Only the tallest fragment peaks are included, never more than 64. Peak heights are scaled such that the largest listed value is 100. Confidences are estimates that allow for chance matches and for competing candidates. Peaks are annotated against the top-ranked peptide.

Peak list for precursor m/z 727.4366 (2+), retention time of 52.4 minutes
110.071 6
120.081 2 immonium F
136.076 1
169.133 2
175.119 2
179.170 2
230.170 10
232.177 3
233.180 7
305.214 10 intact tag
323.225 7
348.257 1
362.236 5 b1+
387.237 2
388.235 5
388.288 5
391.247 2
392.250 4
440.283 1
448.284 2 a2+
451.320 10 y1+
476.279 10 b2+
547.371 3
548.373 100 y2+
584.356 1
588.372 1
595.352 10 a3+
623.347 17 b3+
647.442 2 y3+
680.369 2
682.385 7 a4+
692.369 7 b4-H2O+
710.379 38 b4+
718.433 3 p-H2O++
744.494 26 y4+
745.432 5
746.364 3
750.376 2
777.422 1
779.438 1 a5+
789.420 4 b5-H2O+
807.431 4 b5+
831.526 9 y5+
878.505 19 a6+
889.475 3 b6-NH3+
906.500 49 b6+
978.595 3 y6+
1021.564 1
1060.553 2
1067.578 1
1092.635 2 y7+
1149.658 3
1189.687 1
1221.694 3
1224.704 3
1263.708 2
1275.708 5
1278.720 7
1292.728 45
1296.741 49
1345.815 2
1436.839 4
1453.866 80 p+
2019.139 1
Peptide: (tmtpro)-GNFSPVPK(tmtpro), firm
Modifications: a TMTpro tag on the N-terminus and a TMTpro tag on K8 | Elemental formula: C55[13C]14H110N12[15N]4O17 | Monoisotopic mass: 1452.8586 Da | Precursor mass error: +0.0 ppm | Cleavages seen: 7 of 7 | Species: Rattus norvegicus

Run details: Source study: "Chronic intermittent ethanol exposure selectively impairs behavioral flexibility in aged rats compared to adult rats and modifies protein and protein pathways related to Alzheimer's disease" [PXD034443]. The biological material was derived from Rattus norvegicus. Sample conditions: material: hippocampus; time: aged (70 weeks old at start); tmt mix: ethanol gavage and water gavage rats; fraction: 13. Peptides were produced with trypsin as the protease. Acquisition instrument: Q Exactive HF.